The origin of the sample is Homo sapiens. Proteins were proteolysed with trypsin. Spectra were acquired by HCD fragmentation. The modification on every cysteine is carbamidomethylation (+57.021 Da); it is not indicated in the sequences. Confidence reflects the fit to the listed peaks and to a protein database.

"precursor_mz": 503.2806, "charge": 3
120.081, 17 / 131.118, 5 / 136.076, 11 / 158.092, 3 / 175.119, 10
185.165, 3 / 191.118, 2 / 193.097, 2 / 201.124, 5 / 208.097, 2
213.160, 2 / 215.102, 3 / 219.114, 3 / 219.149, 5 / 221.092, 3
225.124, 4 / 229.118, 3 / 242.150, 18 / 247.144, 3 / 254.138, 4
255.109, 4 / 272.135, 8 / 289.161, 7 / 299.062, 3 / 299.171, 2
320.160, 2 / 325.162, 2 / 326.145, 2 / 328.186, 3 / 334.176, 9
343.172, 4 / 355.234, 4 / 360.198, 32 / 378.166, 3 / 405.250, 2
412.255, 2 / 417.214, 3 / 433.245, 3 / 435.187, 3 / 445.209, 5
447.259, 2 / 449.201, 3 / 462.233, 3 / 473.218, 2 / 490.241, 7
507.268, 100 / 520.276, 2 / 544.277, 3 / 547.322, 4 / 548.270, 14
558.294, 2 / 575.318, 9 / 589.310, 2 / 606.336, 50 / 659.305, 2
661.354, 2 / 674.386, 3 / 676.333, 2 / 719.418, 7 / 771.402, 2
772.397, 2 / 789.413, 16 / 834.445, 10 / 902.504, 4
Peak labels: {"120.081": "imm. F", "136.076": "imm. Y", "158.092": "y1-NH3", "175.119": "y1", "185.165": "int(IV-CO)", "191.118": "int(FA-CO)", "193.097": "int(GY-CO)", "201.124": "int(DI-CO)", "213.160": "int(IV)", "215.102": "int(VD)", "219.114": "int(FA)", "219.149": "int(VF-CO)", "221.092": "int(GY)", "225.124": "b2-NH3", "229.118": "int(DI)", "242.150": "b2", "247.144": "int(VF)", "254.138": "y4^2+", "272.135": "y2-NH3", "289.161": "y2", "299.171": "int(QLG)", "320.160": "int(GYV)", "328.186": "int(VDI)", "334.176": "int(LGY)", "343.172": "y3-NH3", "355.234": "b3", "360.198": "y3", "378.166": "int(YVD)", "412.255": "b4", "433.245": "int(LGYV)", "435.187": "int(GYVD)", "462.233": "int(QLGY)", "490.241": "y4-NH3", "507.268": "y4", "547.322": "a5", "558.294": "b5-NH3", "575.318": "b5", "589.310": "y5-NH3", "606.336": "y5", "674.386": "b6", "719.418": "y6", "771.402": "b7-H2O", "789.413": "b7", "834.445": "y7", "902.504": "b8"}
First choice: LQLGYVDIVFANR
Conf.: almost certain
Monoisotopic mass: 1506.8195 Da
Precursor error: +0.3 ppm
Explained intensity: 87%
Bonds covered: 11 of 12
Species: Homo sapiens
Observed mass: 1506.820 Da
Order not fixed by the main ion series: L1-Q2